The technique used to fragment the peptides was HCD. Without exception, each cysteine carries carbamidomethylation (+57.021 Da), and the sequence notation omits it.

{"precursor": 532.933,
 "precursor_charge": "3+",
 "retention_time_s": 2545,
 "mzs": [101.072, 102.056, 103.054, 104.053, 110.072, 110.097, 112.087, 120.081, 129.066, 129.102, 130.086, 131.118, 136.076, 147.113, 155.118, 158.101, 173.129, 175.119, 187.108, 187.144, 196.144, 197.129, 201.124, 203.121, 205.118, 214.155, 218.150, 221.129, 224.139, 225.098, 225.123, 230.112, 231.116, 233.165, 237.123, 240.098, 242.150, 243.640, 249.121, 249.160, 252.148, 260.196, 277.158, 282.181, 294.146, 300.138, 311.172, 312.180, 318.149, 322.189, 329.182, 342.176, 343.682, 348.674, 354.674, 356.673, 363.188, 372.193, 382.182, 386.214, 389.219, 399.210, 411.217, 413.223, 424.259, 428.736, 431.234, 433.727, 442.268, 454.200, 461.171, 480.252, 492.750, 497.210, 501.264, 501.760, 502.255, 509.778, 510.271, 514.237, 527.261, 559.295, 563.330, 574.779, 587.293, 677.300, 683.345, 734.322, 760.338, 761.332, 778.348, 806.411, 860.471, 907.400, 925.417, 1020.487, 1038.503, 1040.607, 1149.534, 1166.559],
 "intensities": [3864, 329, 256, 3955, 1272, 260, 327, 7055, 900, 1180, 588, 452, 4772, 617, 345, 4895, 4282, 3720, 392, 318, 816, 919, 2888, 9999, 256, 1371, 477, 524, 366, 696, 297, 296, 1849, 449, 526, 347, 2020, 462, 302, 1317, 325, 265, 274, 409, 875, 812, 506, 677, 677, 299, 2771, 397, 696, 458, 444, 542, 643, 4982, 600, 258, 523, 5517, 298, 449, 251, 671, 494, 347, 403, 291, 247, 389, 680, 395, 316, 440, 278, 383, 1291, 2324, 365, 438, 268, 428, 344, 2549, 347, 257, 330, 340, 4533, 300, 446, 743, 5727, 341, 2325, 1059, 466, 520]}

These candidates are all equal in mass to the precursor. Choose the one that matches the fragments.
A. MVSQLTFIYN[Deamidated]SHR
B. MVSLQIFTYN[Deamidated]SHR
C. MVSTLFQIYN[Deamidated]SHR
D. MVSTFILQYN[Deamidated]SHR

(B)

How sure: very high
Interpreted peaks: 101.072 Imm-Q, 104.053 Imm-M, 110.072 Imm-H, 112.087 Imm-R-NH3, 120.081 Imm-F, 136.076 Imm-Y, 173.129 int(SL-CO), 175.119 y1, 187.108 int(VS), 201.124 int(SL), 203.121 a2, 214.155 int(LQ-CO), 221.129 int(FT-CO), 225.098 int(SH), 231.116 b2, 242.150 int(LQ), 249.121 int(FT), 300.138 b3-H2O, 311.172 int(SLQ-H2O), 312.180 y2, 318.149 b3, 329.182 int(SLQ), 382.182 y3-NH3, 389.219 int(QIF), 399.210 y3, 413.223 b4-H2O, 431.234 b4, 442.268 int(SLQI), 497.210 y4-NH3, 514.237 y4, 527.261 parent-NH3^3, 559.295 b5, 574.779 y9-H2O^2, 677.300 y5, 760.338 y6-H2O, 778.348 y6, 907.400 y7-H2O, 925.417 y7, 1020.487 y8-H2O, 1038.503 y8, 1149.534 y9-NH3, 1166.559 y9